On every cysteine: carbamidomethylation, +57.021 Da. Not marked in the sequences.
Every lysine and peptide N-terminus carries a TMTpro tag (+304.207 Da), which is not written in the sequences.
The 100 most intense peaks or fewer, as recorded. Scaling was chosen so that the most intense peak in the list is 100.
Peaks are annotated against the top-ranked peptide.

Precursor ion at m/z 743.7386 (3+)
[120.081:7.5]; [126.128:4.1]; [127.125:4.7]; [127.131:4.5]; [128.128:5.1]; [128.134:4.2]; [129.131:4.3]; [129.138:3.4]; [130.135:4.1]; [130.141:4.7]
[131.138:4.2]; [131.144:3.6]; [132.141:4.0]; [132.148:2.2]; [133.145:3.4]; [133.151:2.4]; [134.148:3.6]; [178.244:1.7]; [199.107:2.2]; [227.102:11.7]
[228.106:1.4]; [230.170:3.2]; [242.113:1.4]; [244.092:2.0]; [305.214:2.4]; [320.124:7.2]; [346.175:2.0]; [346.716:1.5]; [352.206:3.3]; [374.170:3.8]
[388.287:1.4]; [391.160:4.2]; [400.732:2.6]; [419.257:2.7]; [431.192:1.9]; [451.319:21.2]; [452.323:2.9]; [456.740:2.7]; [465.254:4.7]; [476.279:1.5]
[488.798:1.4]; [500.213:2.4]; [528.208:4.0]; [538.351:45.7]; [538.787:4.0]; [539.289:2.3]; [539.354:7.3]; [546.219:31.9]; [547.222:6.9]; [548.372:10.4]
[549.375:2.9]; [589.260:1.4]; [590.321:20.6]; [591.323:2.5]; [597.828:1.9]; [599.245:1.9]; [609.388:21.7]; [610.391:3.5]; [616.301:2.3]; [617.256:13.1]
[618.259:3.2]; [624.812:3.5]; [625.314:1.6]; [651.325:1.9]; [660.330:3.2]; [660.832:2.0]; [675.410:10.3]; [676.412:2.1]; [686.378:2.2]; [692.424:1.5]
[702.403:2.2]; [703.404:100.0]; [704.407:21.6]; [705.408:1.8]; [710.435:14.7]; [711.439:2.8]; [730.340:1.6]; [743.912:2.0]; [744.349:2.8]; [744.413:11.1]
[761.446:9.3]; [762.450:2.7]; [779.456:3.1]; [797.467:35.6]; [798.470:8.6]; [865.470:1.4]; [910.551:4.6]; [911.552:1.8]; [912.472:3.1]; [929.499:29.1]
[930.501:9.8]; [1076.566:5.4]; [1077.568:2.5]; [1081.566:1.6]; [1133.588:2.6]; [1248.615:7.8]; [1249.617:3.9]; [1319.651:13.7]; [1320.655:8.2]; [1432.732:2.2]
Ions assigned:
y1 451.319
y2 538.351
y3 609.388
y4 710.435
y5 797.467
y6 910.551
b1 419.257
b2 476.279
b3 590.321
b4 703.404
b6 929.499
b7 1076.566
b8 1133.588
b9 1248.615
b10 1319.651
b11 1432.732
y4-H2O 692.424
y4-H2O++ 346.716
y5-H2O 779.456
b4-NH3 686.378
b6-NH3 912.472
a4 675.410
PE-CO internal 199.107
PE internal 227.102
GDA internal 244.092
FGD internal 320.124
PEF internal 374.170
FGDA internal 391.160
PEFG internal 431.192
PEFGD internal 546.219
PEFGDA internal 617.256
F immonium 120.081
cleaved tag 305.214
tag reporter 126.128
tag reporter 127.125
tag reporter 127.131
tag reporter 128.128
tag reporter 128.134
tag reporter 129.131
tag reporter 129.138
tag reporter 130.135
tag reporter 130.141
tag reporter 131.138
tag reporter 131.144
tag reporter 132.141
tag reporter 132.148
tag reporter 133.145
tag reporter 133.151
tag reporter 134.148
PE internal M+1 228.106
y1 M+1 452.323
y2 M+1 539.354
PEFGD internal M+1 547.222
b3 M+1 591.323
y3 M+1 610.391
PEFGDA internal M+1 618.259
a4 M+1 676.412
b4 M+1 704.407
b4 M+2 705.408
y4 M+1 711.439
y5 M+1 798.470
y6 M+1 911.552
b6 M+1 930.501
b7 M+1 1077.568
b9 M+1 1249.617
b10 M+1 1320.655
Matches:
1. NGNLPEFGDAISTASK	99%
Modified residues: only the fixed ones
Matched intensity: 85%
Bonds covered: 14 of 15
From protein: Talin-1 (TLN1, Q9Y490)
Protein positions: 1416-1431
Residues the ladder does not order: P5-E6

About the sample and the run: The sample material stems from Homo sapiens. The sample: strain: GSC456; material: glioblastoma stem cells; health: glioblastoma; fraction: 04. Digestion: trypsin. The fragmentation method was HCD, and the measurements were made on Orbitrap Fusion Lumos.